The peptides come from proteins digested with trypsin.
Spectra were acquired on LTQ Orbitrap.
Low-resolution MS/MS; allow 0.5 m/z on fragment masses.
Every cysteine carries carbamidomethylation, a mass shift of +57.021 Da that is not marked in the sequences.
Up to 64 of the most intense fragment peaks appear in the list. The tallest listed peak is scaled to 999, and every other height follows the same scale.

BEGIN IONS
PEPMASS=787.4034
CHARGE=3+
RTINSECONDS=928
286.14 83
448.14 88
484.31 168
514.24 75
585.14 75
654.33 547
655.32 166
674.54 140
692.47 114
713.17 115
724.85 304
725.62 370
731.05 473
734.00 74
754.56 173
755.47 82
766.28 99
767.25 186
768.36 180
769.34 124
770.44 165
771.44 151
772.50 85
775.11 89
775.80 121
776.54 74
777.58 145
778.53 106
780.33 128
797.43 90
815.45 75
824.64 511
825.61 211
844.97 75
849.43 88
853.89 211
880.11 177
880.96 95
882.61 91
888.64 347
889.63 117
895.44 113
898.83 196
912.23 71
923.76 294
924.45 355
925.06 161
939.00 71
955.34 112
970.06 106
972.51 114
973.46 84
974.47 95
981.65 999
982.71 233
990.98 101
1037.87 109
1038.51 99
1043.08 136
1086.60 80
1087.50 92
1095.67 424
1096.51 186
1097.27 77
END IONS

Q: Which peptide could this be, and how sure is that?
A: VADLDAQAQTSHLDGAIGIAHTR [99%]

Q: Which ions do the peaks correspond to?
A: 286.14 (b3+), 484.31 (y4+), 514.24 (b5+), 585.14 (b6+), 654.33 (y6+), 655.32 (y6+ isotope), 674.54 (y13++), 713.17 (b7+), 724.85 (y14++), 731.05 (y21+++), 754.56 (y22+++), 766.28 (b8-H2O+), 767.25 (y7+ or b8-NH3+), 797.43 (b16++), 815.45 (y16-H2O++), 824.64 (y16++), 844.97 (b17-H2O++), 853.89 (b17++), 882.61 (b18++), 888.64 (y17++), 895.44 (y9+), 912.23 (b9+), 924.45 (y18++), 939.00 (b19++), 974.47 (b20++), 981.65 (y19++), 1037.87 (y20++), 1043.08 (b21++), 1095.67 (y21++)

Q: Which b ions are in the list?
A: b3, b5, b6, b7, b9, b16, b17, b18, b19, b20 and b21.